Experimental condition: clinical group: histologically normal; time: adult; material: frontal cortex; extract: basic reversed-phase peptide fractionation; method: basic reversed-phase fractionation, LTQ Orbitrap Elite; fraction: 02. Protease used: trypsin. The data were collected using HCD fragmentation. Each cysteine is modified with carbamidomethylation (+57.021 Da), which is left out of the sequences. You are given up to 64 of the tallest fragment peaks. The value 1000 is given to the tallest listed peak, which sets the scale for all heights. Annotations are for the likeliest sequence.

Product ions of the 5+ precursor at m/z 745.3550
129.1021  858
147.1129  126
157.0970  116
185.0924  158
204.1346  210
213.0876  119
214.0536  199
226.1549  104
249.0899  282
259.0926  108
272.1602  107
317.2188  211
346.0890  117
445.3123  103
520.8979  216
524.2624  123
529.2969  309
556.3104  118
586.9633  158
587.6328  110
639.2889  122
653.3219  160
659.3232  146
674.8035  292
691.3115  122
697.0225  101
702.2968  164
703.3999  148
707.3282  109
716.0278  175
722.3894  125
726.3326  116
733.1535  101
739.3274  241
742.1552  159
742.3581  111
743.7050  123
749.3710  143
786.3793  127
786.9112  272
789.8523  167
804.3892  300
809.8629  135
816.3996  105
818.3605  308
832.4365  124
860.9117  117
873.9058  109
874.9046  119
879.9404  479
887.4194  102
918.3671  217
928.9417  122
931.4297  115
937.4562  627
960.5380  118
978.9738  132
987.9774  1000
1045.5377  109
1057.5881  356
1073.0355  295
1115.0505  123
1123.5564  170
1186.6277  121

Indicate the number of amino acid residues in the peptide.
The peptide has 33 residues.

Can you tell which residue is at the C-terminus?
It is lysine (K).

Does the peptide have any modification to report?
Yes, the peptide bears oxidation on M2.

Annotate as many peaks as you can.
y1-18 (129.10); y1 (147.11); b2-64 (185.09); y2 (204.13); internal PK (226.15); b2 (249.09); internal EE (259.09); internal TGL (272.16); y3 (317.22); internal DDD (346.09); y4 (445.31); b9^2 (524.26); y9^2 (529.30); y15^3 (586.96); b11^2 (639.29); b12^2 (674.80); b6 (691.31); y6 (703.40); y12^2 (722.39); b13^2 (739.33); y20^3 (749.37); b7-18 (786.38); y13^2 (786.91); b14^2 (789.85); b7 (804.39); b15^2 (818.36); y7 (832.44); b16^2 (874.90); y15^2 (879.94); y16-17^2 (928.94); y16^2 (937.46); y8 (960.54); y17-18^2 (978.97); y17^2 (987.98); y9 (1057.59); y19^2 (1073.04); y20-17^2 (1115.05); y20^2 (1123.56); y10 (1186.63)

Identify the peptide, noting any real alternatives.
TM[Oxidation]KDQALKDDDAETGLTDGEEKEEPKEEEKLGK (99%)

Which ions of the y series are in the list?
y1, y2, y3, y4, y6, y7, y8, y9, y10, y12, y13, y15, y16, y17, y19 and y20.

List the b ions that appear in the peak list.
b2, b6, b7, b9, b11, b12, b13, b14, b15 and b16.

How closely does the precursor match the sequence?
Since the calculated m/z is 745.3546, the error works out to +0.6 ppm.